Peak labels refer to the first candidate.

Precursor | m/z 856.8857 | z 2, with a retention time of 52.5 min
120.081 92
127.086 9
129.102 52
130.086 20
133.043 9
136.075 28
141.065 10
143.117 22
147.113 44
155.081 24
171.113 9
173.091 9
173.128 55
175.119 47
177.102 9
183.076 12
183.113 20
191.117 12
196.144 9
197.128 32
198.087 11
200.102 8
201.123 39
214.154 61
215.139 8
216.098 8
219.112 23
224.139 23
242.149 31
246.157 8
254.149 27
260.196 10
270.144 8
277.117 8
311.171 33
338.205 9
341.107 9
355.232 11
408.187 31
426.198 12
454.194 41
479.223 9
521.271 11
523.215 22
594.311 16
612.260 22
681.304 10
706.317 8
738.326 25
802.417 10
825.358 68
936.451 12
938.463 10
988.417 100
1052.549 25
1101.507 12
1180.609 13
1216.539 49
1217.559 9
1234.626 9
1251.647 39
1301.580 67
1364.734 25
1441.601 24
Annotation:
988.417 → y_8
825.358 → y_7
129.102 → y_1-H2O
1216.539 → y_10
147.113 → y_1
408.187 → b_5-H2O
136.075 → imm(Y)
254.149 → b_3-H2O
738.326 → y_6
1441.601 → y_13
612.260 → b_7
130.086 → y_1-NH3
426.198 → b_5
1101.507 → y_9
521.271 → y_4
260.196 → y_2
681.304 → y_5
141.065 → b_2-H2O
341.107 → int. N(-17.03)GAD
133.043 → imm(C(cam))
479.223 → b_6-H2O
Top candidate: ASLN(-17.03)GADIYSGC(+57.02)C(+57.02)TLK - likely
Precursor neutral mass: 1711.757 Da

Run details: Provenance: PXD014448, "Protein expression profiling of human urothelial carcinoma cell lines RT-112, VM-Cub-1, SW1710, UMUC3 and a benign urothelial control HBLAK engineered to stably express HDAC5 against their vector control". The sample was prepared from Homo sapiens. The sample: strain: UM-UC-3; material: cultured cells; genotype: HDAC5 overexpression (lentiviral); health: urothelial carcinoma; medium: DMEM GlutaMAX with 10% fetal calf serum. Digested with trypsin. Precursors were fragmented using HCD; instrument: Q Exactive.